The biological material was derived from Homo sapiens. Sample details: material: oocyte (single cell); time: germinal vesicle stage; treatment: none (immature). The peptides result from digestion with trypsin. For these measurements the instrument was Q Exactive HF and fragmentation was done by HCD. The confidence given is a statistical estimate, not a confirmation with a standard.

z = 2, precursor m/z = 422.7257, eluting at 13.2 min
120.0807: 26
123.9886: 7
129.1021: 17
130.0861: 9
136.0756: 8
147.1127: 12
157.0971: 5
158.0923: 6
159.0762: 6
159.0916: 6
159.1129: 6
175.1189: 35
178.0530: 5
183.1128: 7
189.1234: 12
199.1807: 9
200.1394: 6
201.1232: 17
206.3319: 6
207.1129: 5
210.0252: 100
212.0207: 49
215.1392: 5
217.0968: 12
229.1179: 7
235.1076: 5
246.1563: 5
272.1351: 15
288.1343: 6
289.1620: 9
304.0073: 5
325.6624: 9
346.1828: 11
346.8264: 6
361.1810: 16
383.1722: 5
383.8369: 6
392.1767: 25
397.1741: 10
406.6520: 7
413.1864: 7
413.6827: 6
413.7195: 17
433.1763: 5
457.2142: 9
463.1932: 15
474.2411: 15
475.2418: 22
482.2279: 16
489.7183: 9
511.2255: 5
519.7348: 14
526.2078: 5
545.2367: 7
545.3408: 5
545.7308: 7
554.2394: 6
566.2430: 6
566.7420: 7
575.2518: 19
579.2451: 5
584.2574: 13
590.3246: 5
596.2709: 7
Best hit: QGALWNR
Estimated confidence: good, 85%
Lower-ranked matches: -
Formula: C37H57N13O10
Monoisotopic mass: 843.4351 Da
Error: +2.0 ppm
Backbone bonds with an ion: 3 of 6
Taxon: Homo sapiens
Order not shown by the fragments: Q1-L4
Peaks accounted for: {"175.12": "y1", "475.24": "y3", "413.72": "precursor-18(2+)", "272.14": "y2-17", "289.16": "y2", "158.09": "a2", "159.09": "immonium W"}